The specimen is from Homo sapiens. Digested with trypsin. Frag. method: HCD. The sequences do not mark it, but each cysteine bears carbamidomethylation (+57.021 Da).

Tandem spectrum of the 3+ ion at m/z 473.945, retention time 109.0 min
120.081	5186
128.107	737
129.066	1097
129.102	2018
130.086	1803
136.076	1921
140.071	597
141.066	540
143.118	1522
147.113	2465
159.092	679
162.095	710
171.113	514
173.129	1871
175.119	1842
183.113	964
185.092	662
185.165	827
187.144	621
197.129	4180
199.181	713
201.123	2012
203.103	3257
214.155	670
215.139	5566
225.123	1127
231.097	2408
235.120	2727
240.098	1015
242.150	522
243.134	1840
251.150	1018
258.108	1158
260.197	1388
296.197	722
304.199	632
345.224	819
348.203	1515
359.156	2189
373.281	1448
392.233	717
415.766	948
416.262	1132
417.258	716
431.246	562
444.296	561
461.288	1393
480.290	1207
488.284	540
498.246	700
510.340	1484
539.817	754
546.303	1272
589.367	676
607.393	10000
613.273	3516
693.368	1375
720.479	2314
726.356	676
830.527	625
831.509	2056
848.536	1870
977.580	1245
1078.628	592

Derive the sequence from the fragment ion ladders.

The precursor ion at m/z 473.945 carries charge 3+, so its neutral mass is 1418.813 Da.

y ladder, read from the C-terminal end, beginning with water plus a proton (19.018):
y1 147.113: +128.095 = K
y2 260.197: +113.084 = L/I
y3 373.281: +113.084 = L/I
y4 510.340: +137.059 = H
y5 607.393: +97.053 = P
y6 720.479: +113.086 = L/I
y7 848.536: +128.057 = Q
y8 977.580: +129.044 = perhaps E
y9 1078.628: +101.048 = T
End of the y ladder to MH+: 341.19 = an unassigned stretch

The steps fix {341.19}T{129.044}QLPHLLK, where a mass stands for residues that they leave open. Each L may be isoleucine.

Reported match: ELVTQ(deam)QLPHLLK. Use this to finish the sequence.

341.19: ELV, 341.195 by calculation
129.044: Q(deam), 129.043 by calculation
The peptide's calculated mass is 1418.813 Da.

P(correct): 98%
Ion assignments: 147.113 -> y1 | 260.197 -> y2 | 373.281 -> y3 | 187.144 -> y3++ | 510.340 -> y4 | 607.393 -> y5 | 304.199 -> y5++ | 720.479 -> y6 | 848.536 -> y7 | 977.580 -> y8 | 1078.628 -> y9 | 539.817 -> y9++ | 243.134 -> b2 | 129.102 -> y1-H2O | 130.086 -> y1-NH3 | 831.509 -> y7-NH3 | 416.262 -> y7-NH3++ | 225.123 -> b2-H2O | 215.139 -> a2 | 348.203 -> internal-LPH | 359.156 -> internal-TQ(deam)Q | 461.288 -> internal-LPHL